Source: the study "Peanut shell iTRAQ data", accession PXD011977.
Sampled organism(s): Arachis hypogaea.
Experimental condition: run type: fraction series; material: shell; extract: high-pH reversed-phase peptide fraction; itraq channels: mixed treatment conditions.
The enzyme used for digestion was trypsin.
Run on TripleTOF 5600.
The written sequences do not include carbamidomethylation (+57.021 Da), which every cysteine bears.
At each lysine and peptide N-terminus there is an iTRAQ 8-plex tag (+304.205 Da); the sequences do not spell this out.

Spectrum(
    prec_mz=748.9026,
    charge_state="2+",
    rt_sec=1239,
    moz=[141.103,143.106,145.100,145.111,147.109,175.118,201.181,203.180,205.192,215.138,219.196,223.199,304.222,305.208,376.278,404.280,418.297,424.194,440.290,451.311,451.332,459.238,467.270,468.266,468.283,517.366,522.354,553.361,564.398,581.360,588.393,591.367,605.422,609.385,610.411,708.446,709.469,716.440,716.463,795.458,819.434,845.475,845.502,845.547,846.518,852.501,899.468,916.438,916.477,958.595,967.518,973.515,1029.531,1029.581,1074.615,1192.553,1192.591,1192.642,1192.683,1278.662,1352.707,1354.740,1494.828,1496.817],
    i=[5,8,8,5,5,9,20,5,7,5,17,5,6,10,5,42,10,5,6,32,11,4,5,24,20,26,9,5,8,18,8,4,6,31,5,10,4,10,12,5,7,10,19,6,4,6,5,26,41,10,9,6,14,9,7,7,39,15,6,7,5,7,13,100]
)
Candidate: YLPQGSAGLMR - highly likely, 90%
Elemental formula: C59[13C]7H109N18[15N]O18S; Monoisotopic mass: 1495.8124 Da; Explained intensity: 27%; Backbone bonds with an ion: 3 of 10; Measured neutral mass: 1495.791 Da; Stretches of unproven order: P3-M10
Annotated peaks: 175.118 = y1; 916.477 = y9; 1029.531 = y10; 468.283 = b1; 581.360 = b2; 459.238 = y4-NH3; 845.475 = b5-H2O; 553.361 = a2; 1496.817 = parent